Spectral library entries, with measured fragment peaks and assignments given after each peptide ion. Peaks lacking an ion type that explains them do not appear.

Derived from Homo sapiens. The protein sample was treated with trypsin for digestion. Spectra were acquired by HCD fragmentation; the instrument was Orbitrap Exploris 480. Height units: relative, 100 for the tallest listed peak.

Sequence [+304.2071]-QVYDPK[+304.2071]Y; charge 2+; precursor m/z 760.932
mz=136.075 | int=3 | label=immonium Y
mz=305.214 | int=14 | label=tag ion
mz=405.278 | int=5 | label=a1
mz=433.272 | int=27 | label=b1
mz=502.367 | int=3 | label=PK[+304.2071]-CO internal
mz=504.345 | int=5 | label=a2
mz=530.361 | int=8 | label=PK[+304.2071] internal
mz=532.340 | int=16 | label=b2
mz=614.381 | int=5 | label=y2
mz=667.408 | int=3 | label=a3
mz=695.404 | int=12 | label=b3
mz=711.435 | int=100 | label=y3
mz=810.430 | int=75 | label=b4
mz=826.461 | int=9 | label=y4
mz=989.526 | int=6 | label=y5
mz=1088.594 | int=5 | label=y6
Assignment confidence: 0.98

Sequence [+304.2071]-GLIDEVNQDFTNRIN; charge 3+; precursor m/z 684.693
mz=120.081 | int=67 | label=immonium F
mz=229.118 | int=13 | label=y2-NH3
mz=245.077 | int=10 | label=DE internal
mz=305.214 | int=36 | label=tag ion
mz=362.236 | int=13 | label=b1
mz=447.323 | int=15 | label=a2
mz=475.319 | int=60 | label=b2
mz=516.289 | int=16 | label=y4
mz=588.403 | int=41 | label=b3
mz=617.336 | int=22 | label=y5
mz=703.429 | int=65 | label=b4
mz=747.379 | int=14 | label=y6-NH3
mz=764.406 | int=31 | label=y6
mz=804.476 | int=15 | label=a5
mz=832.471 | int=100 | label=b5
mz=862.407 | int=15 | label=y7-NH3
mz=879.431 | int=31 | label=y7
mz=931.543 | int=10 | label=b6
mz=990.464 | int=15 | label=y8-NH3
mz=1007.489 | int=13 | label=y8
mz=1121.532 | int=15 | label=y9
Assignment confidence: 0.99

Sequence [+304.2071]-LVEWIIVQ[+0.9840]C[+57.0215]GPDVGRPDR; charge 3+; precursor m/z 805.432
mz=112.087 | int=10 | label=immonium R-NH3
mz=159.091 | int=67 | label=immonium W
mz=175.119 | int=99 | label=y1
mz=305.214 | int=22 | label=tag ion
mz=350.198 | int=100 | label=y6++
mz=387.198 | int=27 | label=y3
mz=418.297 | int=34 | label=b1
mz=517.366 | int=21 | label=b2
mz=525.277 | int=20 | label=PDVGR internal
mz=564.764 | int=24 | label=y10++
mz=583.294 | int=12 | label=y5-NH3
mz=646.408 | int=76 | label=b3
mz=681.378 | int=18 | label=y6-H2O
mz=682.362 | int=12 | label=y6-NH3
mz=699.389 | int=28 | label=y6
mz=735.360 | int=10 | label=y13++
mz=832.487 | int=84 | label=b4
mz=884.942 | int=18 | label=y15++
mz=945.571 | int=57 | label=b5
mz=951.464 | int=10 | label=y9-NH3
mz=1058.655 | int=27 | label=b6
mz=1111.492 | int=14 | label=y10-NH3
mz=1120.583 | int=20 | label=b17++
mz=1240.541 | int=16 | label=y11-NH3
mz=1257.563 | int=13 | label=y11
mz=1339.607 | int=17 | label=y12-NH3
mz=1452.691 | int=12 | label=y13-NH3
Assignment confidence: 0.99